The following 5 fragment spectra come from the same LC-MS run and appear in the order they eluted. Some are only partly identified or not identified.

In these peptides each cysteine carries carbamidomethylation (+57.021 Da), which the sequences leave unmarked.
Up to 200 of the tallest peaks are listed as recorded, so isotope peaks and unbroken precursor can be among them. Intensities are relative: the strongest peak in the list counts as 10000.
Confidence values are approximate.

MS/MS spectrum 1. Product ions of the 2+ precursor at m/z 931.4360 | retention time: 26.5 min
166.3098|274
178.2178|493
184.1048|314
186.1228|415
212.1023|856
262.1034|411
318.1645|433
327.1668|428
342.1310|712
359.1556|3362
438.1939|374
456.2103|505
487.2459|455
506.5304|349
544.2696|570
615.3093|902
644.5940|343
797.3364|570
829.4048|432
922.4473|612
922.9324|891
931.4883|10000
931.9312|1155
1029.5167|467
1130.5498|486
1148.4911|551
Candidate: ESKEEETSIDVAGKPNE 99%
Monoisotopic mass: 1860.8589 Da | Explained intensity: 43% | Species: Homo sapiens | Neutral mass: 1860.857 Da
Identified fragments: 262.1034 [y2], 359.1556 [y3], 487.2459 [y4], 544.2696 [y5], 615.3093 [y6], 829.4048 [y8], 1029.5167 [y10], 1130.5498 [y11], 1148.4911 [b10], 342.1310 [y3-NH3], 327.1668 [b3-H2O], 456.2103 [b4-H2O], 922.9324 [precursor-NH3++], 186.1228 [int(GK)], 212.1023 [int(PN)]

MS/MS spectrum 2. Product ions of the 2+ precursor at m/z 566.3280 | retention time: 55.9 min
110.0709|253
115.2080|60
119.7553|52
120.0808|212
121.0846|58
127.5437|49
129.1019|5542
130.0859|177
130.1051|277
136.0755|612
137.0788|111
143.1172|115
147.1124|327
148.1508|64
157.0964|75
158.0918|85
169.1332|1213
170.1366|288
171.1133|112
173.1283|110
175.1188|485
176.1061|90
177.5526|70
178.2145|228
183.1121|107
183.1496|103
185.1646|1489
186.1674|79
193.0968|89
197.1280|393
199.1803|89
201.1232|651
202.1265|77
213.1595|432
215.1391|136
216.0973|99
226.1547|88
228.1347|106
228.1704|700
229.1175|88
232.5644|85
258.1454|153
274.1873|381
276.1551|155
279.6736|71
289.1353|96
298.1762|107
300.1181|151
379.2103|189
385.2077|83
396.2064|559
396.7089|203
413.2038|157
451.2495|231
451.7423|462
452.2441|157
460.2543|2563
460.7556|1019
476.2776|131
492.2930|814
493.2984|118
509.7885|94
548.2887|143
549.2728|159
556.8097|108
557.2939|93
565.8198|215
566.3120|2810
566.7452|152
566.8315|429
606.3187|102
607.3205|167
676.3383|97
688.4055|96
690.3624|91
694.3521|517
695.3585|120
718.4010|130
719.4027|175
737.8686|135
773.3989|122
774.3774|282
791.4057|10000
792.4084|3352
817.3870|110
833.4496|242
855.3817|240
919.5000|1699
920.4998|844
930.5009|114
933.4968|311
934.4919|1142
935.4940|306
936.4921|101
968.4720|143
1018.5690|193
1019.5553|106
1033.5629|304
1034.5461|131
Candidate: IVKPSDIFGR 99%
Monoisotopic mass: 1130.6448 Da | Explained intensity: 58% | Species: Homo sapiens | Neutral mass: 1130.641 Da
Identified fragments: 175.1188 [y1], 379.2103 [y3], 492.2930 [y4], 607.3205 [y5], 694.3521 [y6], 791.4057 [y7], 396.2064 [y7++], 919.5000 [y8], 460.2543 [y8++], 1018.5690 [y9], 509.7885 [y9++], 213.1595 [b2], 158.0918 [y1-NH3], 676.3383 [y6-H2O], 773.3989 [y7-H2O], 774.3774 [y7-NH3], 451.2495 [y8-H2O++], 451.7423 [y8-NH3++], 185.1646 [a2], 201.1232 [int(DI-CO)], 226.1547 [int(KP)], 228.1704 [int(VK)], 229.1175 [int(DI)], 300.1181 [int(PSD)], 413.2038 [int(PSDI)], 120.0808 [imm. F], 121.0846 [imm. F 13C], 186.1674 [a2 13C], 202.1265 [int(DI-CO) 13C], 396.7089 [y7++ 13C], 452.2441 [y8-NH3++ 13C], 460.7556 [y8++ 13C], 493.2984 [y4 13C], 695.3585 [y6 13C], 792.4084 [y7 13C], 920.4998 [y8 13C]

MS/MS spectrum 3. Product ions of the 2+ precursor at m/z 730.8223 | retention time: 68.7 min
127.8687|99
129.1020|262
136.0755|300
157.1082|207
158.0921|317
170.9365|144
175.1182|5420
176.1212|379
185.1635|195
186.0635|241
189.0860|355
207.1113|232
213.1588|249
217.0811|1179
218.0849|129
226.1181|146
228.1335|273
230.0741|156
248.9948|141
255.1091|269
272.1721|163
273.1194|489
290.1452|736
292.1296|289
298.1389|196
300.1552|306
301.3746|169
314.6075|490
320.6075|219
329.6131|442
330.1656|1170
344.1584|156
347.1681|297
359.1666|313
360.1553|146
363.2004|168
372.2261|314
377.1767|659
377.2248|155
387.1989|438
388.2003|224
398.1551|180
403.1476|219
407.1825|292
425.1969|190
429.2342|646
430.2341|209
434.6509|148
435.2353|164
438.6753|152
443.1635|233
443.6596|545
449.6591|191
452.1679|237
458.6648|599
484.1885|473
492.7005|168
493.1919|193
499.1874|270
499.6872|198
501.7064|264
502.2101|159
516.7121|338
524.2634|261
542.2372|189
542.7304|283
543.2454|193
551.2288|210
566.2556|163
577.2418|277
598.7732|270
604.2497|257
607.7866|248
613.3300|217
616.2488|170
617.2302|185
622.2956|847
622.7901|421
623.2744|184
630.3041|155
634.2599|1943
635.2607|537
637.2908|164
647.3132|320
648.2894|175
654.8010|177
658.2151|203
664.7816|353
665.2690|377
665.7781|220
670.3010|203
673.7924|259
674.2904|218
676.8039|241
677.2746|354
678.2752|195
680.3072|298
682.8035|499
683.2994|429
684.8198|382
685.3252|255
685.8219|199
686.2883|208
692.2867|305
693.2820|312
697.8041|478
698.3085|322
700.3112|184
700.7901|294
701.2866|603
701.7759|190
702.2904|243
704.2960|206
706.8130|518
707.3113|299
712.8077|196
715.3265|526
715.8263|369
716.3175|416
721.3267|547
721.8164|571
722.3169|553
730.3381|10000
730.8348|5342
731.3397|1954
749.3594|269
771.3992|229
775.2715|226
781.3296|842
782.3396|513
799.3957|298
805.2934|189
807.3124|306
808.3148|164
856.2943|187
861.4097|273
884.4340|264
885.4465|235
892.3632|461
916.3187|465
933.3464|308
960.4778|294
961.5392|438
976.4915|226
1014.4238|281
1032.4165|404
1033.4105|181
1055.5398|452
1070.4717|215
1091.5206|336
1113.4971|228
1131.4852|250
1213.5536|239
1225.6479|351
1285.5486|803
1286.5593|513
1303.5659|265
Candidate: unknown
Neutral mass: 1459.630 Da

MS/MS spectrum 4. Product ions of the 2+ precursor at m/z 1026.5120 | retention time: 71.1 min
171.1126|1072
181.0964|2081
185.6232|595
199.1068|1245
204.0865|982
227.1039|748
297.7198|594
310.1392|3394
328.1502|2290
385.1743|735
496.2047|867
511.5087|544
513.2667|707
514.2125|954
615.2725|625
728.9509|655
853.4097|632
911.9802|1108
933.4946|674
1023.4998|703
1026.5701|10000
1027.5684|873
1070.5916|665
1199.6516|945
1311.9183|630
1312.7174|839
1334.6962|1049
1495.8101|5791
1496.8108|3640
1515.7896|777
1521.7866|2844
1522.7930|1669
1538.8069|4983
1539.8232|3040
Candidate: GEPTEPEIEARPR[Deamidated]LAAESV 35%; alternatively GEPTEPEIEAR[Deamidated]PRLAAESV 5%; alternatively other 60%
The fragments leave the site open.
Neutral mass: 2051.009 Da
Identified fragments (best match): 1070.5916 [y10], 1199.6516 [y11], 1312.7174 [y12], 1538.8069 [y14], 933.4946 [y17++], 385.1743 [b4], 514.2125 [b5], 853.4097 [b8], 1521.7866 [y14-NH3], 496.2047 [b5-H2O], 310.1392 [int(EPT-H2O)], 328.1502 [int(EPT)], 1522.7930 [y14-NH3 13C], 1539.8232 [y14 13C]

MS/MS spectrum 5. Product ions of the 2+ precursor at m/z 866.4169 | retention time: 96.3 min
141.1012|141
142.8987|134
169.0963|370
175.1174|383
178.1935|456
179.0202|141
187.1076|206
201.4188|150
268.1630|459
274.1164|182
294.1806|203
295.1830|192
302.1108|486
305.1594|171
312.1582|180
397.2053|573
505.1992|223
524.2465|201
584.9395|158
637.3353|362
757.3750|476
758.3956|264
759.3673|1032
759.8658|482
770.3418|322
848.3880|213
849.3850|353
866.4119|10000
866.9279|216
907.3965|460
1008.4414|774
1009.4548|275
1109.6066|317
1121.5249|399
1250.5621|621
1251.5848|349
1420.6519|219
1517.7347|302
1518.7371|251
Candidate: DVPAVEITHTFW[Dioxidation]ER 85%; alternatively other 15%
Monoisotopic mass: 1730.8264 Da | Explained intensity: 77% | Species: Homo sapiens | Neutral mass: 1730.819 Da
Identified fragments: 175.1174 [y1], 770.3418 [y5], 907.3965 [y6], 1008.4414 [y7], 1121.5249 [y8], 1250.5621 [y9], 1420.6519 [y11], 1517.7347 [y12], 759.3673 [y12++], 312.1582 [b3], 505.1992 [y3-NH3], 187.1076 [a2], 866.4119 [precursor++], 141.1012 [int(PA-CO)], 169.0963 [int(PA)], 268.1630 [int(VPA)], 397.2053 [int(PAVE)], 759.8658 [y12++ 13C], 1518.7371 [y12 13C]

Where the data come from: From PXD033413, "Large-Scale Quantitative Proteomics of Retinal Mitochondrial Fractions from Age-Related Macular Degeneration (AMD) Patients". Organism(s): Homo sapiens. Cleaved with trypsin. MS instrument: Orbitrap Fusion Lumos.